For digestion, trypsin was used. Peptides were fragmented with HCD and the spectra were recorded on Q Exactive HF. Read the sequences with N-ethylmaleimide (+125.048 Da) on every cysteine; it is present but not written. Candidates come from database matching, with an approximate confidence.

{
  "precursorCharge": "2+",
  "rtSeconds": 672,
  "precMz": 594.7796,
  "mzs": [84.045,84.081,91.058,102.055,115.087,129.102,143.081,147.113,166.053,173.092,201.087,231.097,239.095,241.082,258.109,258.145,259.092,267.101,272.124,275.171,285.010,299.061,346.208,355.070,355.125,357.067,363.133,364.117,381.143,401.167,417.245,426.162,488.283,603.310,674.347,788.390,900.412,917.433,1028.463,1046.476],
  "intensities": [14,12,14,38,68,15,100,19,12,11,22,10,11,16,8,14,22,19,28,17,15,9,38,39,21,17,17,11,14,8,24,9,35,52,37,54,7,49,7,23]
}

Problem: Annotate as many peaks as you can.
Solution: 147.113 is y1, 275.171 is y2, 346.208 is y3, 417.245 is y4, 488.283 is y5, 603.310 is y6, 674.347 is y7, 788.390 is y8, 917.433 is y9, 1046.476 is y10, 143.081 is b2, 272.124 is b3, 401.167 is b4, 129.102 is y1-H2O, 258.145 is y2-NH3, 900.412 is y9-NH3, 1028.463 is y10-H2O, 115.087 is a2, 173.092 is AE-CO internal, 201.087 is AE internal, 231.097 is EE-CO internal, 241.082 is EE-H2O internal, 258.109 is ADA internal, 259.092 is EE internal, 84.045 is imm(E-H2O), 84.081 is imm(K-NH3), 102.055 is imm(E)

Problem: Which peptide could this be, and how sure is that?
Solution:
1. AAEENADAAAQK - high, 99%

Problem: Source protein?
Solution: Calponin homology domain-containing protein (chdp-1, P91027), residues 183 to 194.

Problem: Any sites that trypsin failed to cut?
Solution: No.

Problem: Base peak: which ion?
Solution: The peak at m/z 143.081 is b2: the first 2 residues (AA), charge 1+.